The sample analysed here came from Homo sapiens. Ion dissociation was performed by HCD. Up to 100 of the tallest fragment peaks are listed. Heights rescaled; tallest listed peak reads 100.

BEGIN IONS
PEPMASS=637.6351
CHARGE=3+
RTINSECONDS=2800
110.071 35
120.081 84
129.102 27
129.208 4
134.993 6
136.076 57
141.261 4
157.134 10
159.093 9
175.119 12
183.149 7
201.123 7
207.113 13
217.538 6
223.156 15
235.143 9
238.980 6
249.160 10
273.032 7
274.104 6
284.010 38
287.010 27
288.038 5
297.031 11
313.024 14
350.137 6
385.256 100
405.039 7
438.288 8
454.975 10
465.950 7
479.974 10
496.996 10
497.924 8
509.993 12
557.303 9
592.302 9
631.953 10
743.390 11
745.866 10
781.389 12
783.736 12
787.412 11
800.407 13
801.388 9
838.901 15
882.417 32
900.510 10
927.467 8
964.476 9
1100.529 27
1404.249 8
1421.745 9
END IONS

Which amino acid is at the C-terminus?
Arginine, symbol R.

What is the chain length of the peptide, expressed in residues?
Length: 17 residues.

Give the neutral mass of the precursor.
1909.883 Da, calculated as (m/z − 1.00728) × 3.

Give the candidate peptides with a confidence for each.
FSDAGPHVHYGWGDPIR (0.99)

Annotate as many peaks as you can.
175.119 y1, 385.256 y3, 557.303 y5, 743.390 y6, 800.407 y7, 1100.529 y9, 745.866 y13++, 781.389 y14++, 838.901 y15++, 882.417 y16++, 350.137 b3, 207.113 a2, 274.104 int. SDA, 110.071 immonium H, 120.081 immonium F, 136.076 immonium Y, 159.093 immonium W

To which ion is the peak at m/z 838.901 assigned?
Assignment for m/z 838.901: y15++, i.e. the last 15 residues (DAGPHVHYGWGDPIR), charge 2+.

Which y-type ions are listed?
y1, y3, y5, y6, y7, y9, y13, y14, y15 and y16.

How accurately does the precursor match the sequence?
theoretical_mz=637.6359; error=-1.3 ppm.

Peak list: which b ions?
b3.